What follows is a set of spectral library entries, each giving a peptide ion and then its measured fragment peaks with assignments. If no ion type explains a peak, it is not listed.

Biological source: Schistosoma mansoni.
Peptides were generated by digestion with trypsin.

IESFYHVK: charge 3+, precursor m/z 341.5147
72.081 / 18% immonium V
74.061 / 4% y1++
84.045 / 9% immonium E-H2O
84.081 / 22% immonium K-NH3
86.097 / 100% immonium L/I
102.055 / 6% immonium E
110.071 / 20% immonium H
120.081 / 47% immonium F
129.102 / 18% y1-H2O
130.086 / 9% y1-NH3
136.075 / 14% immonium Y
147.113 / 13% y1
209.140 / 4% HV-CO internal
215.139 / 3% a2
229.154 / 6% y2-NH3
237.134 / 5% HV internal
246.180 / 3% y2
273.134 / 1% YH-CO internal
301.129 / 10% YH internal
383.240 / 4% y3
400.197 / 2% YHV internal
448.195 / 3% FYH internal
546.303 / 4% y4
Probability: 95%